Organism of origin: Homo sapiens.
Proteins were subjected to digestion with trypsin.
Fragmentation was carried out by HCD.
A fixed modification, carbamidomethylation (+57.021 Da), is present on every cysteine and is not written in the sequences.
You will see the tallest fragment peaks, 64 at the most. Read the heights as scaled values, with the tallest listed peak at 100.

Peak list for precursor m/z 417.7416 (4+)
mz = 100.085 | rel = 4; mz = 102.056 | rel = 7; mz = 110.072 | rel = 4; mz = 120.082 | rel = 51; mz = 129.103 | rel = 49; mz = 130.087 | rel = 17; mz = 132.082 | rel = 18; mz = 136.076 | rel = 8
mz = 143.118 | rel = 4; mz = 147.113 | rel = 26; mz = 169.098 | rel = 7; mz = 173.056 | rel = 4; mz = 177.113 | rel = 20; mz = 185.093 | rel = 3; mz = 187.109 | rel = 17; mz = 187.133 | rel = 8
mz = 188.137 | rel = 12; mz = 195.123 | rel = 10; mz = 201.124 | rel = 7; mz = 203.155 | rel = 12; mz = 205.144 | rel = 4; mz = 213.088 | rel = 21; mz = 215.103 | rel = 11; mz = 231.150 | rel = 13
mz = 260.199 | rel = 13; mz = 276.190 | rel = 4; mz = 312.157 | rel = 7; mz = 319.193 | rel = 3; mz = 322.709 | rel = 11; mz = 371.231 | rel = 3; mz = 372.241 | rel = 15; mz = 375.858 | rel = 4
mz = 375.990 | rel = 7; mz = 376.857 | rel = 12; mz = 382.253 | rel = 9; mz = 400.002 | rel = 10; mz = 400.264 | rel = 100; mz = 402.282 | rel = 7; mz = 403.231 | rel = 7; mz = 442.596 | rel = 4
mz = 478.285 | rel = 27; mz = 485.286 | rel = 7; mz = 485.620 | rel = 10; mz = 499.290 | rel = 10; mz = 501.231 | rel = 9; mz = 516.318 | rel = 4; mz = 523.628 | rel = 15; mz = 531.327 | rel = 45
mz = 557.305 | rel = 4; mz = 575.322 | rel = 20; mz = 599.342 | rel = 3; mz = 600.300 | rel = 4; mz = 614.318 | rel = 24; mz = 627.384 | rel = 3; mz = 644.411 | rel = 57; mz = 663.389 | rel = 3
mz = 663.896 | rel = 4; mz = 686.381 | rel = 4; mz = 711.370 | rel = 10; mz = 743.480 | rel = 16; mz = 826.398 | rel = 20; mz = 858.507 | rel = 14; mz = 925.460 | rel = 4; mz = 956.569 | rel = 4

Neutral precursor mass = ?
1666.937 Da, found by subtracting 1.00728 from the m/z and multiplying the difference by 4.

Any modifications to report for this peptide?
No, there is none to report.

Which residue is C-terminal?
K, that is, lysine.

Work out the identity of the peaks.
* 147.113 = y(1) +K
* 402.282 = y(3) +RV
* 531.327 = y(4) +E
* 644.411 = y(5) +L
* 322.709 = y(5)(2+)
* 743.480 = y(6) +V
* 372.241 = y(6)(2+)
* 858.507 = y(7) +D
* 478.285 = y(8)(2+) +P
* 319.193 = y(8)(3+)
* 599.342 = y(10)(2+) +EL
* 663.389 = y(11)(2+) +K
* 442.596 = y(11)(3+)
* 485.286 = y(13)(3+) +GA
* 523.628 = y(14)(3+) +D
* 215.103 = b(2) +VD
* 600.300 = b(6)
* 925.460 = b(9) +LPD
* 129.103 = y(1)-H2O
* 130.087 = y(1)-NH3
* 627.384 = y(5)-NH3
* 187.109 = a(2)
* 312.157 = internal PDV
* 371.231 = internal KEL
* 102.056 = imm. E
* 485.620 = y(13)(3+) 13C
* 663.896 = y(11)(2+) 13C

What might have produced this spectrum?
VDGAKELPDVLERVK, 99%

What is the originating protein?
Prolyl endopeptidase (PREP, P48147), residues 158 to 172.

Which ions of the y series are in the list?
y1, y3, y4, y5, y6, y7, y8, y10, y11, y13 and y14.